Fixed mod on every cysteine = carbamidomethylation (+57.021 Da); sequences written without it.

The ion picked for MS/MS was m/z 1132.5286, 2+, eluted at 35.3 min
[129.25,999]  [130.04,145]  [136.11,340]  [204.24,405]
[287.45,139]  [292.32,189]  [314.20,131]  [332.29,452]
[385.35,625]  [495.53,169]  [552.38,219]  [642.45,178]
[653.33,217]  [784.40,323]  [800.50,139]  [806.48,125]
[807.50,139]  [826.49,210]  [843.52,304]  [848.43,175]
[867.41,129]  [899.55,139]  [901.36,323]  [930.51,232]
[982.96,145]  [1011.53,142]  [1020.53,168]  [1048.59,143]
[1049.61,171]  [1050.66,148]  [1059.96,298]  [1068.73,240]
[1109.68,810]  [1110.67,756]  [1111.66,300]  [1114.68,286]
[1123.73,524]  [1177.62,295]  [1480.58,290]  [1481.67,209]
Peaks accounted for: -
Candidate sequences: unassigned
Observed mass: 2263.043 Da

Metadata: Biological source: Flavobacterium sp. 316. Cultures in Minimal A medium (glucose) with 1.4 mM or 50 µM KH2PO4, harvested mid-exponential (~18 h); tryptic peptides, nanoLC reversed phase C18 (PepMap), Orbitrap Fusion, HCD with ion trap MS2, label-free quantification (MaxQuant). enzyme=trypsin. The instrument was Orbitrap Fusion ETD. The fragment scans are low resolution (about ±0.5 m/z).